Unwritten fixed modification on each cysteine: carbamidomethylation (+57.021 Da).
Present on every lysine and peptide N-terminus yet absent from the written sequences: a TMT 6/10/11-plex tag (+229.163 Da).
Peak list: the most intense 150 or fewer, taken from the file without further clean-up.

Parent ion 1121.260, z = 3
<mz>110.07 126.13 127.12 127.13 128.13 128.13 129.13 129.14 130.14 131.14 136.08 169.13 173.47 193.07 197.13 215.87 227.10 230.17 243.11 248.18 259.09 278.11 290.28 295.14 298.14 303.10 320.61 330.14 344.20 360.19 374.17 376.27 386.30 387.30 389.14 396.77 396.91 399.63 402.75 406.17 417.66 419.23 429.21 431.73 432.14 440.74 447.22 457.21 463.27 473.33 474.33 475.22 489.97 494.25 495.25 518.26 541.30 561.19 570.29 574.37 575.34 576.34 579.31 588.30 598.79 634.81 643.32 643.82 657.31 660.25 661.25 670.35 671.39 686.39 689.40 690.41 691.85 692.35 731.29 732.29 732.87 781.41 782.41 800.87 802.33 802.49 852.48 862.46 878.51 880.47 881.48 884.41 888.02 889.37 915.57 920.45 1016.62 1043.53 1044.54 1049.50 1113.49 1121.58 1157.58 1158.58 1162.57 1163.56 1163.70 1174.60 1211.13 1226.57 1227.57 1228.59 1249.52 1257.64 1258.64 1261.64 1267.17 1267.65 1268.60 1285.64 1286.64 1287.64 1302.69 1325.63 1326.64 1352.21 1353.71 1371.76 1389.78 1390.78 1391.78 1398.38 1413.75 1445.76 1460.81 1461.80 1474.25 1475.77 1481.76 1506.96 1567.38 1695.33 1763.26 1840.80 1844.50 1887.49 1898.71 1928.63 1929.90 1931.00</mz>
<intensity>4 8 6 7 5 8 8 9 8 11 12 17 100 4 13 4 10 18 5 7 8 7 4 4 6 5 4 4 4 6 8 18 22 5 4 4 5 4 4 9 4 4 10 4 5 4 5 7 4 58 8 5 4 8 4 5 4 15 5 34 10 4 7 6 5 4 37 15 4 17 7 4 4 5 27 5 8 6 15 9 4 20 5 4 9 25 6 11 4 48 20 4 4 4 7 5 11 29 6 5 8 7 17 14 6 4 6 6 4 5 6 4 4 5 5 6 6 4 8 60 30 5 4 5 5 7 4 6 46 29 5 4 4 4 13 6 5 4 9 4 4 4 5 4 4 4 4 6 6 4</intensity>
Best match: WYTTVYNQPVYSAVAPEFTLLDTPK (99%)
PTMs: only the fixed ones | Theoretical neutral mass: 3360.7688 Da | Bonds covered: 16 of 24 | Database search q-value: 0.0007 | Protein: Elongation factor 1-gamma-like protein (CTHT_0067860, G0SGX0) | Residues: 188-212 | Taxon: Chaetomium thermophilum | Measured neutral mass: 3360.758 Da
Peak annotations: 376.27 [y1], 473.33 [y2], 574.37 [y3], 689.40 [y4], 802.49 [y5], 915.57 [y6], 1016.62 [y7], 1389.78 [y10], 1460.81 [y11], 579.31 [b2], 781.41 [b4], 880.47 [b5], 1043.53 [b6], 1157.58 [b7], 1285.64 [b8], 1481.76 [b10], 671.39 [y4-18], 686.39 [y10-18^2], 862.46 [b5-18], 1268.60 [b8-17], 852.48 [a5], 1257.64 [a8], 169.13 [int. PV-28], 197.13 [int. PV], 227.10 [int. PE], 243.11 [int. NQ], 278.11 [int. YN], 298.14 [int. APE], 360.19 [int. PVY], 374.17 [int. PEF], 406.17 [int. YNQ], 447.22 [int. PVYS], 475.22 [int. PEFT], 518.26 [int. PVYSA], 588.30 [int. PEFTL], 136.08 [Imm-Y], 230.17 [whole tag], 126.13 [reporter ion], 127.12 [reporter ion], 127.13 [reporter ion], 128.13 [reporter ion], 128.13 [reporter ion], 129.13 [reporter ion], 129.14 [reporter ion], 130.14 [reporter ion], 131.14 [reporter ion], 474.33 [y2 isotope], 690.41 [y4 isotope], 782.41 [b4 isotope], 881.48 [b5 isotope], 1044.54 [b6 isotope], 1158.58 [b7 isotope], 1258.64 [a8 isotope], 1286.64 [b8 isotope], 1287.64 [b8 2nd isotope], 1390.78 [y10 isotope], 1391.78 [y10 2nd isotope], 1461.80 [y11 isotope]

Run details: The biological material was derived from Thermochaetoides thermophila. The sample: strain: CGMCC 3.17990; material: mycelium; medium: CCM medium; time: 3 days growth; temperature: 30, 50 and 55 °C mixed in one TMT set; fraction: 5. Proteolysis: trypsin. Instrument: Q Exactive Plus; fragmentation: HCD.